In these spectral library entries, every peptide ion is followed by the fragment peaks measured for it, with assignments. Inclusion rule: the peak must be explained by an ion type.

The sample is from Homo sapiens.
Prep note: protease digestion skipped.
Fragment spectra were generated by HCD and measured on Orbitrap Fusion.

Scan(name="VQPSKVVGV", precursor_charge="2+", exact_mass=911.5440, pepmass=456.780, peakList={796.453: (15, "y_8-NH3+"), 738.451: (10, "b_7+"), 685.425: (999, "y_7+"), 667.414: (21, "y_7-H2O+"), 588.372: (26, "y_6+"), 568.346: (35, "internal PSKVVG"), 523.289: (10, "b_5-NH3+"), 511.324: (149, "internal PSKVV"), 501.342: (14, "y_5+"), 412.256: (203, "internal PSKV"), 407.246: (11, "y_8++"), 398.240: (22, "b_8++"), 384.261: (24, "internal KVVG"), 343.216: (74, "y_7++"), 325.188: (19, "b_3+"), 315.203: (15, "internal SKV"), 313.188: (134, "internal PSK"), 297.192: (26, "a_3+"), 295.177: (15, "internal PSK-H2O"), 228.135: (558, "b_2+"), 226.119: (10, "internal QP"), 216.135: (75, "internal SK"), 211.108: (178, "b_2-NH3+"), 200.140: (38, "a_2+"), 198.124: (11, "internal QP-CO"), 185.092: (31, "internal PS"), 175.108: (38, "y_2+"), 157.097: (28, "y_2-H2O+"), 118.086: (31, "y_1+"), 101.071: (12, "imm(Q)"), 84.081: (73, "imm(K-NH3)"), 84.044: (25, "imm(Q-NH3)")})
ID confidence: 99%

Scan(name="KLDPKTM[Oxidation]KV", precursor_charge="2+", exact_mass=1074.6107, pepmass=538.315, peakList={947.521: (96, "y_8+"), 883.523: (45, "y_8-CH4SO+"), 834.438: (147, "y_7+"), 830.440: (32, "b_7+"), 770.439: (47, "y_7-CH4SO+"), 766.447: (28, "b_7-CH4SO+"), 719.411: (539, "y_6+"), 701.401: (45, "y_6-H2O+"), 655.413: (280, "y_6-CH4SO+"), 622.358: (28, "y_5+"), 602.333: (141, "internal PKTM[Oxidation]K"), 582.362: (23, "b_5+"), 558.362: (31, "y_5-CH4SO+"), 529.802: (87, "precursor-NH3++"), 529.307: (58, "precursor-H2O++"), 506.313: (291, "precursor-CH4SO++"), 494.264: (57, "y_4+"), 479.773: (130, "b_8++"), 474.237: (28, "internal PKTM[Oxidation]"), 471.259: (34, "b_8-NH3++"), 430.265: (47, "y_4-CH4SO+"), 393.216: (43, "y_3+"), 377.185: (33, "internal KTM[Oxidation]"), 360.210: (32, "y_6++"), 357.213: (318, "b_3+"), 341.182: (39, "internal DPK"), 340.186: (76, "b_3-NH3+"), 339.202: (49, "b_3-H2O+"), 329.218: (52, "a_3+"), 327.202: (64, "internal PKT"), 246.181: (94, "y_2+"), 242.186: (52, "b_2+"), 229.154: (22, "y_2-NH3+"), 225.160: (32, "b_2-NH3+"), 224.176: (58, "b_2-H2O+"), 101.107: (81, "a_1+"), 86.096: (39, "imm(L/I)"), 84.081: (999, "imm(K-NH3)")})
ID confidence: 99%

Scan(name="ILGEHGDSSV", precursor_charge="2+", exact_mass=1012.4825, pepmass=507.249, peakList={900.404: (240, "y_9+"), 896.410: (145, "b_9+"), 882.393: (27, "y_9-H2O+"), 878.400: (103, "b_9-H2O+"), 809.378: (84, "b_8+"), 791.368: (30, "b_8-H2O+"), 787.321: (590, "y_8+"), 769.310: (56, "y_8-H2O+"), 722.346: (59, "b_7+"), 601.258: (95, "y_6+"), 550.298: (27, "b_5+"), 522.305: (25, "a_5+"), 498.243: (85, "precursor-H2O++"), 448.709: (37, "b_9++"), 439.704: (23, "b_9-H2O++"), 437.215: (35, "internal LGEH"), 397.147: (19, "internal HGDS"), 381.152: (31, "internal GEHG"), 324.130: (91, "internal GEH"), 310.115: (81, "internal HGD"), 306.120: (80, "internal GEH-H2O"), 267.109: (31, "internal EH"), 249.098: (21, "internal EH-H2O"), 227.175: (169, "b_2+"), 205.118: (77, "y_2+"), 199.181: (357, "a_2+"), 195.088: (58, "internal HG"), 118.086: (220, "y_1+"), 110.071: (273, "imm(H)"), 86.096: (999, "imm(L/I)")})
ID confidence: 85%
Close rivals: IIGEHGDSSV (confidence 10%)

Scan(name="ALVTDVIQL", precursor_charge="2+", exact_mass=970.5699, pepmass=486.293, peakList={840.482: (115, "b_8+"), 787.454: (55, "y_7+"), 712.425: (95, "b_7+"), 688.388: (31, "y_6+"), 599.341: (150, "b_6+"), 500.271: (80, "b_5+"), 429.235: (36, "internal LVTD"), 373.244: (35, "y_3+"), 316.151: (92, "internal VTD"), 298.140: (33, "internal VTD-H2O"), 284.197: (60, "b_3+"), 260.160: (111, "y_2+"), 243.134: (179, "y_2-NH3+"), 242.150: (167, "y_2-H2O+"), 185.128: (163, "b_2+"), 157.133: (164, "a_2+"), 132.102: (531, "y_1+"), 101.071: (118, "imm(Q)"), 86.096: (999, "imm(L/I)"), 84.044: (111, "imm(Q-NH3)")})
ID confidence: 99%